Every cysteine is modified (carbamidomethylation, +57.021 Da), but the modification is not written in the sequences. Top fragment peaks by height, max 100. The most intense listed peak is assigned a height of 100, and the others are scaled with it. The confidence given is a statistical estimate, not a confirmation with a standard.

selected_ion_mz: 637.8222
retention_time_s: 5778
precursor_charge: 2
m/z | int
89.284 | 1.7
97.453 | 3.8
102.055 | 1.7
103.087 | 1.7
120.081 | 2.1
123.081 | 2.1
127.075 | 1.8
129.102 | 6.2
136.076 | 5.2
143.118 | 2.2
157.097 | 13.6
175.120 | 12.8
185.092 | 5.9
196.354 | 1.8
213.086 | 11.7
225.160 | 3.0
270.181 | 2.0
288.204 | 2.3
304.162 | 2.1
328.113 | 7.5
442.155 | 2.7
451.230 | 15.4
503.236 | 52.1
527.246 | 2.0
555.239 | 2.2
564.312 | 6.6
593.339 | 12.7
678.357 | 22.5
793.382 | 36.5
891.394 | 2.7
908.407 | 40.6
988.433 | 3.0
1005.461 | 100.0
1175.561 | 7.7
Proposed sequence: VGLPDDNLFER (confident, 99%)
Modifications: none; Calculated mass: 1273.6303 Da; Precursor mass error: -0.3 ppm; Intensity explained: 90%; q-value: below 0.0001; From protein: Sulfatase N-terminal domain-containing protein (CHLRE_04g226050v5, A0A2K3DUM3); Location: 153-163; Measured neutral mass: 1273.630 Da; Order not shown by the fragments: none
Fragment ions: [(102.055, "immonium E"), (120.081, "immonium F"), (129.102, "a(2)"), (157.097, "b(2)"), (175.120, "y(1)"), (185.092, "PD-CO internal"), (213.086, "PD internal"), (270.181, "b(3)"), (304.162, "y(2)"), (328.113, "PDD internal"), (442.155, "PDDN internal"), (451.230, "y(3)"), (503.236, "y(8)^2"), (555.239, "PDDNL internal"), (564.312, "y(4)"), (678.357, "y(5)"), (793.382, "y(6)"), (891.394, "y(7)-NH3"), (908.407, "y(7)"), (988.433, "y(8)-NH3"), (1005.461, "y(8)"), (1175.561, "y(10)")]

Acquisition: The sample originates from Chlamydomonas reinhardtii. Experimental condition: material: soluble secretome of mating gametes; extract: SDS-PAGE gel slice, tryptic digest. The proteins had been digested by trypsin. The spectra were recorded on Orbitrap Fusion.